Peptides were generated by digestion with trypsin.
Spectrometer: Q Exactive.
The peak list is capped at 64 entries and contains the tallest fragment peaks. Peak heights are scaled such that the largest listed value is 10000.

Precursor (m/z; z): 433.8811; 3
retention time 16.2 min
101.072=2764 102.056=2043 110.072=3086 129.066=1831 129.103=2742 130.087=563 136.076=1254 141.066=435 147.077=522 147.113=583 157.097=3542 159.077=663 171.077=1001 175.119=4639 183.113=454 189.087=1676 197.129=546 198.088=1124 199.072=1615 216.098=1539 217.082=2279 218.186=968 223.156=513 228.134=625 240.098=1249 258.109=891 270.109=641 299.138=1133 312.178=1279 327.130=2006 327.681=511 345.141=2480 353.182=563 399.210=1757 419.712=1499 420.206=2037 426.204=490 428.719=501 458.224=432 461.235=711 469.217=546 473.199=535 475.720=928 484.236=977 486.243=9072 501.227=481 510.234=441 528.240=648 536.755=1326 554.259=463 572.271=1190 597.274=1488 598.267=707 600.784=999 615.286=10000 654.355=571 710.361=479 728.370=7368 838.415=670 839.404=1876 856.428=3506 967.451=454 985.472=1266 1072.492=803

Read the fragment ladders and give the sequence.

The neutral mass is 1298.621 Da for the 3+ precursor at m/z 433.8811.

y ladder (C-terminus first), start = water + proton (19.018):
y1 175.119: +156.101 = R
y2 312.178: +137.059 = H
y3 399.210: +87.032 = S
y4 486.243: +87.033 = S
y5 615.286: +129.043 = E
y6 728.370: +113.084 = L/I
y7 856.428: +128.058 = Q
y8 985.472: +129.044 = E
From the last y ion to the intact peptide (MH+): 314.16 = a gap (could be K + W, or Q + W, in either order)

Beginning at a proton (1.007), read the b ions from the N-terminus:
b? 157.097: +156.090 = a gap (could be R, or G + V, in either order)
b? 228.134: +71.037 = A
b? 572.271: +344.137 = residues left unassigned

The complement of y 985.472 lies 87.03 from b 228.134: S

Together the steps give [156.090]ASEQLESSHR, with each open stretch written as its mass. Read L as L or I.

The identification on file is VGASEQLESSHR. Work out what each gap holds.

VG accounts for the 156.090 gap (calc. 156.090).
Peptide mass: 1298.621 Da (calculated).

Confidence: 0.99
Fragment annotation: immonium Q 101.072 | immonium E 102.056 | immonium H 110.072 | internal GA 129.066 | a2 129.103 | internal AS-H2O 141.066 | b2 157.097 | internal AS 159.077 | y1 175.119 | internal SE-CO 189.087 | internal GAS-H2O 198.088 | internal SE-H2O 199.072 | internal GAS 216.098 | internal SE 217.082 | b3 228.134 | internal EQ-H2O 240.098 | internal EQ 258.109 | y5-H2O^2+ 299.138 | y2 312.178 | internal SEQ-H2O 327.130 | internal SEQ 345.141 | y3 399.210 | y7-H2O^2+ 419.712 | y7-NH3^2+ 420.206 | y7^2+ 428.719 | internal SEQL 458.224 | y4-NH3 469.217 | y8-H2O^2+ 484.236 | y4 486.243 | y9-NH3^2+ 528.240 | y9^2+ 536.755 | b6-H2O 554.259 | b6 572.271 | y5-H2O 597.274 | y11^2+ 600.784 | y5 615.286 | y6-H2O 710.361 | y6 728.370 | y7-H2O 838.415 | y7-NH3 839.404 | y7 856.428 | y8 985.472